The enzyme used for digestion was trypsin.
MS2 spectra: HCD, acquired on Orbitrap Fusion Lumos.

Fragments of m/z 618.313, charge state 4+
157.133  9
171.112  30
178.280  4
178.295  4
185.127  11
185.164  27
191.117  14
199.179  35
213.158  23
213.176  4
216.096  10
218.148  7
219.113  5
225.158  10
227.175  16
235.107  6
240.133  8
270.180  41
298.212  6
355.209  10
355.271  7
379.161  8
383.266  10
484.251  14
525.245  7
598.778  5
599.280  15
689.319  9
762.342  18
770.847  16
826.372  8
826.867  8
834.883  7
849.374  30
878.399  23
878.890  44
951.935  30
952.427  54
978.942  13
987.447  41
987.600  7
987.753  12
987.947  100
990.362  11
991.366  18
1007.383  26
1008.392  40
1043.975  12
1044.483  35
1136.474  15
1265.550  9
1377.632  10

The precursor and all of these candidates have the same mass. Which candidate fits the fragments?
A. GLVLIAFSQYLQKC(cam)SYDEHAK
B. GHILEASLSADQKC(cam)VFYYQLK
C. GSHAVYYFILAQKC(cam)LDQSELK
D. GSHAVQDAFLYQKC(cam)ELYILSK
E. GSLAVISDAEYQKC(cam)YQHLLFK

GLVLIAFSQYLQKC(cam)SYDEHAK (A).

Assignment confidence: fairly confident
Fragment annotation:
157.133,internal-IA-CO
171.112,b2
185.127,internal-IA
185.164,internal-LV-CO
191.117,internal-AF-CO
199.179,internal-LI-CO
213.158,internal-LV
216.096,internal-SQ
218.148,y2
219.113,internal-AF
227.175,internal-LI
235.107,internal-FS
270.180,b3
298.212,internal-LIA
355.209,y3
355.271,a4
379.161,internal-SQY
383.266,b4
484.251,y4
599.280,y5
762.342,y6
826.372,y13-H2O++
826.867,y13-NH3++
849.374,y7
878.890,y14++
952.427,y15++
978.942,y16-H2O++
987.947,y16++
1044.483,y17++
1265.550,y10